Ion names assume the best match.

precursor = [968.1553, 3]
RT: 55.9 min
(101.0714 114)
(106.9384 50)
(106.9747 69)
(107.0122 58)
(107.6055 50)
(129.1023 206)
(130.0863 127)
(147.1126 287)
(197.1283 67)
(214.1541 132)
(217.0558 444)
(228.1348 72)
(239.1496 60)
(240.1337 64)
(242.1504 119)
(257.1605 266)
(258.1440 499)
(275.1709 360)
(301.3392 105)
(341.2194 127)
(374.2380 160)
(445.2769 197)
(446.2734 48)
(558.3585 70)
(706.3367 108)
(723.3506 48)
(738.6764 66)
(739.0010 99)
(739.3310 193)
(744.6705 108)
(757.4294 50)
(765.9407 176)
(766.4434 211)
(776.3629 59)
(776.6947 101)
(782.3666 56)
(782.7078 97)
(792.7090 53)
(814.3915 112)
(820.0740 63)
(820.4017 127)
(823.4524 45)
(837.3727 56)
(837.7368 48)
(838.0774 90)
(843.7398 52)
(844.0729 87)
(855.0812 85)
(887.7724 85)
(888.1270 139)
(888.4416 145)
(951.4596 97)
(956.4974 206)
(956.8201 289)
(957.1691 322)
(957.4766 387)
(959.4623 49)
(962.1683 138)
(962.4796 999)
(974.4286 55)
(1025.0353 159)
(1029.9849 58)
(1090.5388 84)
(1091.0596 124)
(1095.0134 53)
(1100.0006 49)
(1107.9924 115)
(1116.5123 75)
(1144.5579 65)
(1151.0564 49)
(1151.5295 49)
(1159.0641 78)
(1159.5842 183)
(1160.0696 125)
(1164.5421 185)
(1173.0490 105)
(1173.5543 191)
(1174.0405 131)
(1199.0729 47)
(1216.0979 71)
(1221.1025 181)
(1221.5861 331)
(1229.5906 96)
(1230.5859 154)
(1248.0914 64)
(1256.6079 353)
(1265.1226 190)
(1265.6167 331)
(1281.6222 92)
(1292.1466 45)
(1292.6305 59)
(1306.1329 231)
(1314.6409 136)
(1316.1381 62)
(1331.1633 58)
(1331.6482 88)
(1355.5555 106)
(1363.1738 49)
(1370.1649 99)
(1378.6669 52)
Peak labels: 147.1126 y1+ | 275.1709 y2+ | 374.2380 y3+ | 445.2769 y4+ | 558.3585 y5+ | 765.9407 y13++ | 823.4524 y14++ | 956.4974 y16++ | 1025.0353 y17++ | 1090.5388 y18++ | 1159.0641 y19++ | 1216.0979 y20++ | 1281.6222 y21++ | 1331.1633 y22++ | 887.7724 y22+++ | 242.1504 b2+ | 341.2194 b3+ | 723.3506 b6+ | 1116.5123 b18++ | 1173.0490 b19++ | 1229.5906 b20++ | 1265.1226 b21++ | 1314.6409 b22++ | 1378.6669 b23++ | 129.1023 y1-H2O+ | 130.0863 y1-NH3+ | 257.1605 y2-H2O+ | 258.1440 y2-NH3+ | 757.4294 y13-NH3++ | 706.3367 b6-NH3+ | 837.3727 b7-NH3+ | 974.4286 b8-NH3+ | 1355.5555 b11-NH3+ | 1107.9924 b18-NH3++ | 1164.5421 b19-NH3++ | 1221.1025 b20-NH3++ | 1256.6079 b21-NH3++ | 1306.1329 b22-NH3++ | 1370.1649 b23-NH3++ | 101.0714 a1+ | 214.1541 a2+ | 962.1683 parent-H2O+++ | 962.4796 parent-NH3+++ | 228.1348 int(QV) | 766.4434 y13++ iso1 | 1173.5543 b19++ iso1 | 1265.6167 b21++ iso1
Candidate sequences:
1) QLVMNHMHHEDQQVRYNALLAVQK [very strong]
Modified residues: none
Mass error: -1.7 ppm
Cleavages seen: 15 of 23
Protein: V-type proton ATPase subunit H (Atp6v1h, Q8BVE3)
Organism: Mus musculus
Measured neutral mass: 2901.444 Da

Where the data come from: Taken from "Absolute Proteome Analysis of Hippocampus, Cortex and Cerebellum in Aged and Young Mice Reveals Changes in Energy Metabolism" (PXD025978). Material from Mus musculus was analysed. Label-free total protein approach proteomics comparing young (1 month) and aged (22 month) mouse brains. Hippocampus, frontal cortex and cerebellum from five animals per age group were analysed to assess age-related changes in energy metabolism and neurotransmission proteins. The sample: strain: C57BL/10J; extract: SDS lysate, MED FASP LysC and trypsin digest. Digestion: trypsin. MS/MS on Q Exactive HF, fragmentation by HCD.